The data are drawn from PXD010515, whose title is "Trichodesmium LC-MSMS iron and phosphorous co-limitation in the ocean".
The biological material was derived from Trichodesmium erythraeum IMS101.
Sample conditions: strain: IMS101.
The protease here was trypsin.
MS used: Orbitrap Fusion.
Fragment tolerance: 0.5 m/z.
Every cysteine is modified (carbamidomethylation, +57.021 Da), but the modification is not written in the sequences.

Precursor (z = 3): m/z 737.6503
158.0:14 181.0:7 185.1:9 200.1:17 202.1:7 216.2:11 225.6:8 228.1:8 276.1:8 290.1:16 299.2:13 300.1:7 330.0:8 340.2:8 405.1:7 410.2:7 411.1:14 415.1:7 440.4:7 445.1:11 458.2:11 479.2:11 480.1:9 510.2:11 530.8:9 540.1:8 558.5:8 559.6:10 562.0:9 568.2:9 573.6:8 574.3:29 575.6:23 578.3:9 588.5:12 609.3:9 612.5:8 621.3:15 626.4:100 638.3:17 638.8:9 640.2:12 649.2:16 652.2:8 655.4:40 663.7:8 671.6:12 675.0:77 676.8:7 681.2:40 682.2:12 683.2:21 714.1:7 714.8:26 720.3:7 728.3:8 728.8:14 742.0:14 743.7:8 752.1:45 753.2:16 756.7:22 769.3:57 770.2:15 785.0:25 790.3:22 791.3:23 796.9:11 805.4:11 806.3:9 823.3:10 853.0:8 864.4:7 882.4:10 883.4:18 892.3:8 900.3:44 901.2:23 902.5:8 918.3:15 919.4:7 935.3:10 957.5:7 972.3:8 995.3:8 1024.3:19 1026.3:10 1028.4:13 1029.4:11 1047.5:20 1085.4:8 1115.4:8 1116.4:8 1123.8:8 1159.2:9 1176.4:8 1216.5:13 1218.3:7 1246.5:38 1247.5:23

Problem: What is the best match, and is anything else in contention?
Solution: M(ox)KQM(ox)TTIETSQMSNYDDR
Estimated confidence: 99%

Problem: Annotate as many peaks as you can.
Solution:
y6	769.3
y7	900.3
y7 iso1	901.2
y2	290.1
y6 iso1	770.2
y1-NH3	158.0
y8	1028.4
y10	1216.5
y8 iso1	1029.4
y7-H2O	882.4
y4	568.2
y9	1115.4
y9²⁺	558.5
b2	276.1
b8	995.3
b5	652.2
y3	405.1

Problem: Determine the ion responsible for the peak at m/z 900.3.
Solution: That peak, m/z 900.3, is y7: the last 7 residues (MSNYDDR), charge 1+.

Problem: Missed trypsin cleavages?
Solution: No cut occurred after K2, so the count is 1.

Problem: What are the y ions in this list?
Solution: y2, y3, y4, y6, y7, y8, y9 and y10.